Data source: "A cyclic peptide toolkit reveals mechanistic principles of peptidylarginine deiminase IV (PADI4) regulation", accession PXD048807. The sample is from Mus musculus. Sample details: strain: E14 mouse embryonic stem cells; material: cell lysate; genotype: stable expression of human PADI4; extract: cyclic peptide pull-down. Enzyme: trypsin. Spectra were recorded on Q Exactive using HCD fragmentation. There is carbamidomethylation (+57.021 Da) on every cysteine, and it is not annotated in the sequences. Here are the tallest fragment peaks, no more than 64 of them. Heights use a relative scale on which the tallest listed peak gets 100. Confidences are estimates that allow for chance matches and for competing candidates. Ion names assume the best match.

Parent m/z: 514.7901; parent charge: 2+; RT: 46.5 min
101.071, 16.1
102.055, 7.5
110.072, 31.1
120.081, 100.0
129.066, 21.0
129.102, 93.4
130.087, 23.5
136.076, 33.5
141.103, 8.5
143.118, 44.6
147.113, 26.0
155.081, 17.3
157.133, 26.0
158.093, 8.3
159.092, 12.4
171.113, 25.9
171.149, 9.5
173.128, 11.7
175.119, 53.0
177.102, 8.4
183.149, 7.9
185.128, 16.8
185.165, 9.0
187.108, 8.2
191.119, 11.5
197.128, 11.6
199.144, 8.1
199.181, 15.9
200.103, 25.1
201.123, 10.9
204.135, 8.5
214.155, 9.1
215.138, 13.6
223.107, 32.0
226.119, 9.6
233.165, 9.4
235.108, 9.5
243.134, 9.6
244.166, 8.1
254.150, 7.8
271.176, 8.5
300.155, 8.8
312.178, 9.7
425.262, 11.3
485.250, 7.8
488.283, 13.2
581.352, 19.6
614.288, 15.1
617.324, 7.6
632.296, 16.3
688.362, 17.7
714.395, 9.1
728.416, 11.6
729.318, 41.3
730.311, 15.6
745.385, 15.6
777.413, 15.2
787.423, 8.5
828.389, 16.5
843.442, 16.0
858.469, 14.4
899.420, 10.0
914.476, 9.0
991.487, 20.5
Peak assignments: y1 = 175.12, y5 = 632.30, y6 = 745.39, y7 = 858.47, b2 = 171.11, y1-NH3 = 158.09, y4-H2O = 485.25, y5-H2O = 614.29, a2 = 143.12, immonium E = 102.06
Candidate: VALLEDVNR, near certain
Calculated mass: 1027.5662 Da
Mass error: -0.5 ppm
Share of listed intensity explained: 18%
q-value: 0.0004
From protein: Unconventional myosin-IXb (Myo9b, Q9QY06)
Measured neutral mass: 1027.566 Da